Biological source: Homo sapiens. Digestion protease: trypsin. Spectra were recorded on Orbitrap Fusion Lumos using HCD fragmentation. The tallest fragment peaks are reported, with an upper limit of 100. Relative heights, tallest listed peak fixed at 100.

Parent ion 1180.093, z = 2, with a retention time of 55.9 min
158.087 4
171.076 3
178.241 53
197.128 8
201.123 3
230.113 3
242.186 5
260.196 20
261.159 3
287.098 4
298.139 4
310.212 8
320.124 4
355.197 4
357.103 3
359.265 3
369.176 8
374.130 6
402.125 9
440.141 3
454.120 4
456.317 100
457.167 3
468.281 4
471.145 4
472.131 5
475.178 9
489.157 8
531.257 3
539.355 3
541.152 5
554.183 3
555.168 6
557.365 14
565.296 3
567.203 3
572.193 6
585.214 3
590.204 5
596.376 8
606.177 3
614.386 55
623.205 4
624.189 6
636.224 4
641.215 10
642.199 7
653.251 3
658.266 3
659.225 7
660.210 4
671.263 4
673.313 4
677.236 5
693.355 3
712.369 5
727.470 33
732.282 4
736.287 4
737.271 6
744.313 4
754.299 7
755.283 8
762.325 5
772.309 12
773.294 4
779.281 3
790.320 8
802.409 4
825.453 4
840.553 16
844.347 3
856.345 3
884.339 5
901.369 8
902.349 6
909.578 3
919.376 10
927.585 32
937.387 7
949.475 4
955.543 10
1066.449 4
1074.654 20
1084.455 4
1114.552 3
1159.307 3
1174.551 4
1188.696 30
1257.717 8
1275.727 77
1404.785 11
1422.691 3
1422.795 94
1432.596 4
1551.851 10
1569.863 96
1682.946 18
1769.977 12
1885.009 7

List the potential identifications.
#1 TSNGDDSLFFSNFSLLGTPVLK: 99%

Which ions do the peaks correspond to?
[(456.317, "y(4)"), (1569.863, "y(14)"), (1422.795, "y(13)"), (1275.727, "y(12)"), (614.386, "y(6)"), (727.470, "y(7)"), (927.585, "y(9)"), (1188.696, "y(11)"), (1074.654, "y(10)"), (260.196, "y(2)"), (1682.946, "y(15)"), (840.553, "y(8)"), (557.365, "y(5)"), (772.309, "b(8)-H2O"), (1769.977, "y(16)"), (1404.785, "y(13)-H2O"), (1551.851, "y(14)-H2O"), (919.376, "b(9)-H2O"), (475.178, "b(5)"), (402.125, "int(NGDD)"), (596.376, "y(6)-H2O"), (790.320, "b(8)"), (1257.717, "y(12)-H2O"), (310.212, "int(PVL)"), (197.128, "int(PV)"), (1885.009, "y(17)"), (659.225, "b(7)-H2O"), (937.387, "b(9)"), (572.193, "b(6)-H2O"), (374.130, "int(SNGD)"), (590.204, "b(6)"), (762.325, "a(8)"), (242.186, "y(2)-H2O"), (677.236, "b(7)"), (355.197, "int(GTPV)"), (660.210, "b(7)-NH3"), (287.098, "int(NGD)"), (773.294, "b(8)-NH3"), (1084.455, "b(10)"), (1066.449, "b(10)-H2O"), (1432.596, "b(13)"), (539.355, "y(5)-H2O"), (457.167, "b(5)-H2O"), (909.578, "y(9)-H2O"), (359.265, "y(3)"), (171.076, "b(2)-H2O"), (201.123, "int(SL)"), (261.159, "int(LF)")]

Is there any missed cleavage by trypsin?
There are none.

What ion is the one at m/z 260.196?
The ion at m/z 260.196 is y(2), corresponding to the last 2 residues (LK), charge 1+.

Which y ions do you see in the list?
y2, y3, y4, y5, y6, y7, y8, y9, y10, y11, y12, y13, y14, y15, y16 and y17.